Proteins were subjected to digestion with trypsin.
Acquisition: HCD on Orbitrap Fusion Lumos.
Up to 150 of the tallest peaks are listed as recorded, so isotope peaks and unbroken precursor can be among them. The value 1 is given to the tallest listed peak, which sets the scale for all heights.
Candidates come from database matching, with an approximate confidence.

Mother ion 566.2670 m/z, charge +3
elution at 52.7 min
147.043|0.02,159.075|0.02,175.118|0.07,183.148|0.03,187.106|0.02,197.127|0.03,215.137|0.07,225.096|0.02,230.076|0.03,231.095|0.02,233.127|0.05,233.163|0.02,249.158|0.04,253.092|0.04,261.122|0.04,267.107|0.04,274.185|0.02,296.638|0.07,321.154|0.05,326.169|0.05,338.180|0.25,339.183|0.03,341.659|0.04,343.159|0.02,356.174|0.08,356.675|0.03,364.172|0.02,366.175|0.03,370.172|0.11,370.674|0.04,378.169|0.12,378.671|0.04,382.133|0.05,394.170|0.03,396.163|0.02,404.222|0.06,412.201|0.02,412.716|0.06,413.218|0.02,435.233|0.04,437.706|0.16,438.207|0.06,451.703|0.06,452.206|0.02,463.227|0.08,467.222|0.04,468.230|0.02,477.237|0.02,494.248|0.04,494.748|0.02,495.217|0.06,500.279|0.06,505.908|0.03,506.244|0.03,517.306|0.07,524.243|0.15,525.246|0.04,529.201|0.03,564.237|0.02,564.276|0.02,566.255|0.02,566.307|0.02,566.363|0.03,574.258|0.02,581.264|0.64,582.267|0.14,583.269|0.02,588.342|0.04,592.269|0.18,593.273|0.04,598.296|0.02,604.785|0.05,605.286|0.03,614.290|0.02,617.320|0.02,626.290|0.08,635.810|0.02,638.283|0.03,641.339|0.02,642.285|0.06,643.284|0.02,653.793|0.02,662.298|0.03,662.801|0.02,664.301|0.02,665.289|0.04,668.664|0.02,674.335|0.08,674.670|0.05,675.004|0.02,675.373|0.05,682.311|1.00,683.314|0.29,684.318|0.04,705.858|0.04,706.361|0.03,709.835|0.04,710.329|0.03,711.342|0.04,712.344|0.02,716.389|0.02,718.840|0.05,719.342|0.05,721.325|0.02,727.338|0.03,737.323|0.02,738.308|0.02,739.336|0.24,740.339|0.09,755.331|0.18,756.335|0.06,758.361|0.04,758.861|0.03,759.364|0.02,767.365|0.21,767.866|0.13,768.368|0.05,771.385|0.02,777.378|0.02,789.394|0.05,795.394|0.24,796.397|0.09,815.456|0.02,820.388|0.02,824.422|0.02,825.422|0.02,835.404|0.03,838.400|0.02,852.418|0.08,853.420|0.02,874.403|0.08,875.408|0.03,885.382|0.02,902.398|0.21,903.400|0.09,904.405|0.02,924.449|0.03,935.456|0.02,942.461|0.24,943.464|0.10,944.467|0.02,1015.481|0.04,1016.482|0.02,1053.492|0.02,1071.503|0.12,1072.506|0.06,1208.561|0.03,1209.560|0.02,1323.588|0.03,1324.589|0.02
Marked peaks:
175.118	y1 +R
338.180	y2 +Y
467.222	y3 +E
524.243	y4 +G
581.264	y5 +G
682.311	y6 +T
341.659	y6(2+)
795.394	y7 +I
942.461	y8 +F
1071.503	y9 +E
1208.561	y10 +H
604.785	y10(2+)
1323.588	y11 +D
662.298	y11(2+)
718.840	y12(2+) +L
767.365	y13(2+) +P
261.122	b2 +YP
626.290	b5 +LDH
755.331	b6 +E
378.169	b6(2+)
902.398	b7 +F
451.703	b7(2+)
1015.481	b8 +I
321.154	y2-NH3
564.237	y5-NH3
664.301	y6-H2O
665.289	y6-NH3
777.378	y7-H2O
924.449	y8-H2O
1053.492	y9-H2O
709.835	y12-H2O(2+)
758.361	y13-H2O(2+)
737.323	b6-H2O
233.127	a2
598.296	a5
727.338	a6
874.403	a7
159.075	internal TG
197.127	internal IT-H2O
215.137	internal IT
225.096	internal DH-CO
253.092	internal DH
267.107	internal HE
326.169	internal PLD
366.175	internal LDH
382.133	internal DHE
463.227	internal PLDH
495.217	internal LDHE
529.201	internal DHEF
592.269	internal PLDHE
739.336	internal PLDHEF
339.183	y2 13C
378.671	b6(2+) 13C
452.206	b7(2+) 13C
525.246	y4 13C
582.267	y5 13C
583.269	y5 13C2
593.273	internal PLDHE 13C
605.286	y10(2+) 13C
662.801	y11(2+) 13C
683.314	y6 13C
684.318	y6 13C2
719.342	y12(2+) 13C
740.339	internal PLDHEF 13C
756.335	b6 13C
758.861	y13-H2O(2+) 13C
759.364	y13-H2O(2+) 13C2
767.866	y13(2+) 13C
768.368	y13(2+) 13C2
796.397	y7 13C
875.408	a7 13C
903.400	b7 13C
904.405	b7 13C2
943.464	y8 13C
944.467	y8 13C2
1016.482	b8 13C
1072.506	y9 13C
1209.560	y10 13C
1324.589	y11 13C
Peptide: YPLDHEFITGGEYR
Conf.: 99%
Modifications: none
Elemental formula: C78H109N19O24
Calculated monoisotopic mass: 1695.7893 Da
Error: -6.0 ppm
Backbone bonds with an ion: 13 of 13
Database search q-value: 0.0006
Measured neutral mass: 1695.779 Da